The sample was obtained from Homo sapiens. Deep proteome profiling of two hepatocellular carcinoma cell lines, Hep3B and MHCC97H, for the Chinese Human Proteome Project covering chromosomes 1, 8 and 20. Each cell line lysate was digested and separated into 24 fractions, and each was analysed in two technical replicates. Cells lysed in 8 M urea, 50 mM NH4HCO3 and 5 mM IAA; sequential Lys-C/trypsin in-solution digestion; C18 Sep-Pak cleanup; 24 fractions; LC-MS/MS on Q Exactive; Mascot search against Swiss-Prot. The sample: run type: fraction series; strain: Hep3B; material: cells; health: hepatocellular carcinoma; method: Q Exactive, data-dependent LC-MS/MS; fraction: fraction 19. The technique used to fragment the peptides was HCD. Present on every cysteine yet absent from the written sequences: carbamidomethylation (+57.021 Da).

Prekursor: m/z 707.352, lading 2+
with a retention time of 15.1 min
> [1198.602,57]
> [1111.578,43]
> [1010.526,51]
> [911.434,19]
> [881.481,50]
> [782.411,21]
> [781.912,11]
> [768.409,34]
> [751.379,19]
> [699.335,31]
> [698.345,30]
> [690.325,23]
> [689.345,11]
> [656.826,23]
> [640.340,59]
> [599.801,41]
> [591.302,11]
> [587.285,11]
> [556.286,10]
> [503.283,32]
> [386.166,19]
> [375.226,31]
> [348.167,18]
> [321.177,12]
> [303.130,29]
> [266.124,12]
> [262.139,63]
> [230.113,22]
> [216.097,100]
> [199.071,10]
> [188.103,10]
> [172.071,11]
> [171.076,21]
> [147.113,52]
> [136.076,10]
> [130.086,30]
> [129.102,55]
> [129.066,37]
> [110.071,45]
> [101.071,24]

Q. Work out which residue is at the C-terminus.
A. Residue: lysine (K).

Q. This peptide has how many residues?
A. The peptide is 12 residues long.

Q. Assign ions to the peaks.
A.
ion	m/z
imm Q	101.071
imm H	110.071
y1-H2O	129.102
y1-NH3	130.086
y1	147.113
a2	188.103
b2-NH3	199.071
b2	216.097
y2	262.139
internal QH	266.124
b3	303.130
y3	375.226
b4-H2O	386.166
y4	503.283
y9 2+	556.286
y10-NH3 2+	591.302
y10 2+	599.801
y5	640.340
y11 2+	656.826
p-H2O 2+	698.345
y6-NH3	751.379
y6	768.409
y7	881.481
b8	911.434
y8	1010.526
y9	1111.578
y10	1198.602

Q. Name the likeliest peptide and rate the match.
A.
1. TNSTELQHQLDK (confidence 0.99)

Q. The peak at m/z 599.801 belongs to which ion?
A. m/z 599.801 is identified as y10 2+, representing the last 10 residues (STELQHQLDK), charge 2+.